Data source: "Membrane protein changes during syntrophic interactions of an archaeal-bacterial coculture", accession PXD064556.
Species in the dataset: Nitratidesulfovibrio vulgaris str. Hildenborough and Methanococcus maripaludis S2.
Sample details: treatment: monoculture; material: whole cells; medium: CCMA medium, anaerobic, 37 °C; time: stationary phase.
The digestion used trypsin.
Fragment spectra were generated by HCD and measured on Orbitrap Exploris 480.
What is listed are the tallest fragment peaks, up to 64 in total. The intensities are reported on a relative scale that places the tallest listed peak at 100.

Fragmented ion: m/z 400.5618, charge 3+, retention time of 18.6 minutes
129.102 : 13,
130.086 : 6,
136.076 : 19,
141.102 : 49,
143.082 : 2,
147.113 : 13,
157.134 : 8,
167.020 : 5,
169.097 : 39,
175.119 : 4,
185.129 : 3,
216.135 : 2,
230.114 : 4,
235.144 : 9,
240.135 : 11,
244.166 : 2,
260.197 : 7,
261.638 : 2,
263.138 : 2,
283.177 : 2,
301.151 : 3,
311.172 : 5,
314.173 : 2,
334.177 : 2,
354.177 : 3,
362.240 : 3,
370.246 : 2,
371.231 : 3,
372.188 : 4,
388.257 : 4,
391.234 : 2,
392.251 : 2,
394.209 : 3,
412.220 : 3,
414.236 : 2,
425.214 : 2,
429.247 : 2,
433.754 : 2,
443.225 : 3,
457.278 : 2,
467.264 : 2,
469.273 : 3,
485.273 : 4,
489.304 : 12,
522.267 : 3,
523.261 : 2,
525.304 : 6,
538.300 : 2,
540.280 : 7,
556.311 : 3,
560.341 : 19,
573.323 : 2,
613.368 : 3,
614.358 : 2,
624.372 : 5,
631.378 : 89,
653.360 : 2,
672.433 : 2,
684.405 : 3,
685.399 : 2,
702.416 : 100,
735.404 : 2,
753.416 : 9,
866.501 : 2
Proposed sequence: YVALEVYSKK - 99%
Modified residues: none | Mass error: +3.2 ppm | Bond coverage: 7 of 9 | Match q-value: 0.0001 | Organism: Methanococcus maripaludis | Neutral mass: 1198.664 Da | Residues the ladder does not order: Y1-V2, S8-K9
Labelled peaks:
129.102 : 13 = y1-H2O,
130.086 : 6 = y1-NH3,
136.076 : 19 = Y immonium,
141.102 : 49 = ?,
143.082 : 2 = ?,
147.113 : 13 = y1,
157.134 : 8 = ?,
167.020 : 5 = ?,
169.097 : 39 = ?,
175.119 : 4 = ?,
185.129 : 3 = ?,
216.135 : 2 = ?,
230.114 : 4 = ?,
235.144 : 9 = a2,
240.135 : 11 = ?,
244.166 : 2 = ?,
260.197 : 7 = ?,
261.638 : 2 = ?,
263.138 : 2 = b2,
283.177 : 2 = ?,
301.151 : 3 = ?,
311.172 : 5 = ?,
314.173 : 2 = ?,
334.177 : 2 = b3,
354.177 : 3 = ?,
362.240 : 3 = y3,
370.246 : 2 = ?,
371.231 : 3 = ?,
372.188 : 4 = ?,
388.257 : 4 = ?,
391.234 : 2 = ?,
392.251 : 2 = ?,
394.209 : 3 = ?,
412.220 : 3 = ?,
414.236 : 2 = ?,
425.214 : 2 = ?,
429.247 : 2 = b4-H2O,
433.754 : 2 = y7 2+,
443.225 : 3 = ?,
457.278 : 2 = ?,
467.264 : 2 = ?,
469.273 : 3 = y8 2+,
485.273 : 4 = ?,
489.304 : 12 = ?,
522.267 : 3 = ?,
523.261 : 2 = ?,
525.304 : 6 = y4,
538.300 : 2 = ?,
540.280 : 7 = ?,
556.311 : 3 = ?,
560.341 : 19 = ?,
573.323 : 2 = ?,
613.368 : 3 = ?,
614.358 : 2 = ?,
624.372 : 5 = y5,
631.378 : 89 = ?,
653.360 : 2 = ?,
672.433 : 2 = ?,
684.405 : 3 = ?,
685.399 : 2 = ?,
702.416 : 100 = ?,
735.404 : 2 = y6-H2O,
753.416 : 9 = y6,
866.501 : 2 = y7